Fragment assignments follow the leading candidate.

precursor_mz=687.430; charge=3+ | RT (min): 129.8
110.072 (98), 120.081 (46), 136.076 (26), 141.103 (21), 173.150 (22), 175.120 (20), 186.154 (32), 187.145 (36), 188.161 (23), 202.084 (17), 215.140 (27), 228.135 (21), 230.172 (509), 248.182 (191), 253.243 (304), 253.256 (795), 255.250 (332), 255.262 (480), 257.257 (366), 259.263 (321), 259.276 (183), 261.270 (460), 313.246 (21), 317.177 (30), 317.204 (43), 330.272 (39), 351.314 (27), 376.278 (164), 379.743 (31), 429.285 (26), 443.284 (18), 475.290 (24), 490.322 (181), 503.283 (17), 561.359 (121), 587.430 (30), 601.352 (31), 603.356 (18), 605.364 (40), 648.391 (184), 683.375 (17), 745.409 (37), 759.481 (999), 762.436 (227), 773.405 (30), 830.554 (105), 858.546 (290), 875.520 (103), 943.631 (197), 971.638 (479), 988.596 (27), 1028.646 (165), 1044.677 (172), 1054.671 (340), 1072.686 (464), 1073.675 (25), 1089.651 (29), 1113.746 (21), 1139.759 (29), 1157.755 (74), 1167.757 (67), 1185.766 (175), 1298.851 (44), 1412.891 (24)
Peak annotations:
759.481	b(3)
230.172	whole tag
971.638	b(5)
1072.686	b(6)
1054.671	b(6)-18
858.546	b(4)
762.436	y(5)
648.391	y(4)
490.322	y(2)
1185.766	b(7)
376.278	y(1)
561.359	y(3)
830.554	a(4)
875.520	y(6)
1167.757	b(7)-18
1298.851	b(8)
745.409	y(5)-17
187.145	int LT-28
587.430	b(1)
1089.651	y(8)
988.596	y(7)
215.140	int LT
1412.891	b(9)
228.135	int LN
202.084	int NS
Suggested sequence: [+229.1629]-K[+229.1629]GDVLTLLNSANK[+229.1629] (prob. 99%)
PTMs: a TMT 6/10/11-plex tag on the N-terminus, a TMT 6/10/11-plex tag on K1 and a TMT 6/10/11-plex tag on K13
Calculated mass: 2059.2610 Da
Share of listed intensity explained: 49%
Bonds covered: 11 of 12
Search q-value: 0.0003
Source protein: Spectrin alpha (MGAL_10B045158, A0A8B6D810)
Organism: Mytilus galloprovincialis
Measured neutral mass: 2059.268 Da
Residues the ladder does not order: G2-D3

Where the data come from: The sample was sourced from Mytilus galloprovincialis. Recorded for this sample: material: oocytes; multiplexed conditions: seawater control, DMSO 1.5 M, ethylene glycol 1.5 M, each cryoprotectant with flash freezing or monitored slow freezing; fraction: 8. Proteolysis was carried out with trypsin. Acquisition was done on LTQ Orbitrap Elite.